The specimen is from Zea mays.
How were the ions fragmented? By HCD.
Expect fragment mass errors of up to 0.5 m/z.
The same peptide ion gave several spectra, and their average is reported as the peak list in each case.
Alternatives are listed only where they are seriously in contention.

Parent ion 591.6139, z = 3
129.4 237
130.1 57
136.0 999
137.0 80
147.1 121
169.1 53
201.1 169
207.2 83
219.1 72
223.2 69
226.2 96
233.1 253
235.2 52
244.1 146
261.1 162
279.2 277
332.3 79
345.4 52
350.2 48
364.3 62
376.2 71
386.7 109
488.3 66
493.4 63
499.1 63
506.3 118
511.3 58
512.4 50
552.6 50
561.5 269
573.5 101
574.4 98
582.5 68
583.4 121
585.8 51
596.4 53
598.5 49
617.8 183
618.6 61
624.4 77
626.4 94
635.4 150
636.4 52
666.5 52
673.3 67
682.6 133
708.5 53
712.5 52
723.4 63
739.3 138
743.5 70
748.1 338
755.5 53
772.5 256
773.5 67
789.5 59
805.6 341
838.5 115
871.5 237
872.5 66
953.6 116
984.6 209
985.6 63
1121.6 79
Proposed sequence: YDMELHLVHESSANK - almost certain, 99%
Chemical formula: C76H117N21O26S; Monoisotopic mass: 1771.8199 Da; Intensity explained: 60%; Bonds covered: 12 of 14; Residues whose order the peaks leave open: A13-N14
Ions assigned:
- 147.1: y1
- 332.3: y3
- 506.3: y5
- 635.4: y6
- 772.5: y7
- 386.7: y7^2+
- 871.5: y8
- 984.6: y9
- 1121.6: y10
- 561.5: y10^2+
- 617.8: y11^2+
- 682.6: y12^2+
- 748.1: y13^2+
- 805.6: y14^2+
- 279.2: b2
- 789.5: b6
- 244.1: y2-17
- 488.3: y5-18
- 755.5: y7-17
- 712.5: b12-18^2+
- 261.1: b2-18 or y2
- 136.0: Imm-Y
- 636.4: y6 iso1
- 773.5: y7 iso1
- 872.5: y8 iso1
- 985.6: y9 iso1